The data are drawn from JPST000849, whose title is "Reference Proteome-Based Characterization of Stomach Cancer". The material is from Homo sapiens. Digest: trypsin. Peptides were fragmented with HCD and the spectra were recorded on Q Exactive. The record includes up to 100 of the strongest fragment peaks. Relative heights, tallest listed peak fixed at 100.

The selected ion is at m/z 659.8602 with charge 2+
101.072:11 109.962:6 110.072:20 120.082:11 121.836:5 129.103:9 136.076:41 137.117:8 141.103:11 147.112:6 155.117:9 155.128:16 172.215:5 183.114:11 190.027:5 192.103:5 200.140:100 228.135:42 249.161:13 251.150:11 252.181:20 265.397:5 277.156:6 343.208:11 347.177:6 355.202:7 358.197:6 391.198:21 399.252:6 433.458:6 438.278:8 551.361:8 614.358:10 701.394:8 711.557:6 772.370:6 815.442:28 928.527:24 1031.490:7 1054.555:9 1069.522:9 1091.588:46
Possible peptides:
  NIYLNSGLTSTK(+8) 0.99
Mods: a heavy SILAC label on K12
Error: +2.9 ppm
Backbone bonds with an ion: 7 of 11
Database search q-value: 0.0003
Protein match: Disintegrin and metalloproteinase domain-containing protein 17 (ADAM17, P78536)
Organism: Homo sapiens
Neutral mass: 1317.706 Da
Order taken from the database: N1-I2, G7-T9, S10-T11
Annotated peaks: y1 at 155.128, y3 at 343.208, y6 at 614.358, y7 at 701.394, y8 at 815.442, y9 at 928.527, y10 at 1091.588, b2 at 228.135, b3 at 391.198, y1-H2O at 137.117, a2 at 200.140, internal IY-CO at 249.161, internal IY at 277.156, Y immonium at 136.076